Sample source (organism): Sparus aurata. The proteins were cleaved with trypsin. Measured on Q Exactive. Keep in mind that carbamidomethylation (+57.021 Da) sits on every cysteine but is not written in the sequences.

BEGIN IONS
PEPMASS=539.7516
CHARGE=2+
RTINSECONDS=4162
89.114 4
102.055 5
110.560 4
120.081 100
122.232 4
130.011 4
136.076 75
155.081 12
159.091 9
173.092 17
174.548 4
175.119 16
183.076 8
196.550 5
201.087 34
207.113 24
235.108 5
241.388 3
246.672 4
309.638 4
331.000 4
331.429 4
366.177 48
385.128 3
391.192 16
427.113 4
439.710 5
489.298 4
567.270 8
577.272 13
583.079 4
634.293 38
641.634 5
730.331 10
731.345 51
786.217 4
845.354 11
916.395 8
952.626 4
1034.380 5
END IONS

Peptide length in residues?
Residue count: 9.

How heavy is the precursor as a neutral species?
1077.489 Da, where the mass equals 2 times (m/z − 1.00728).

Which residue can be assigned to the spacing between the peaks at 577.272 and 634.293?
Gap of 57.021 observed, consistent with residue mass 57.021 for glycine (G).

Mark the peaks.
{"y1 +R": 175.119, "y3 +SE": 391.192, "y4 +W": 577.272, "y5 +G": 634.293, "y6 +P": 731.345, "y6²⁺": 366.177, "y7²⁺ +F": 439.710, "b2 +EA": 201.087, "b2-H2O": 183.076, "a1": 102.055, "a2": 173.092, "int PG": 155.081, "F immonium": 120.081, "W immonium": 159.091}

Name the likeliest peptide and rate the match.
#1 EAFPGWSER, secure

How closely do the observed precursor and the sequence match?
A theoretical m/z of 539.7513 puts the error at +0.6 ppm.

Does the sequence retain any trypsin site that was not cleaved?
Missed cleavages: none.

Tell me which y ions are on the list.
y1, y3, y4, y5, y6 and y7.

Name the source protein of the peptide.
2-aminomuconic semialdehyde dehydrogenase (ALDH8A1, A0A671W9X5), residues 57 to 65.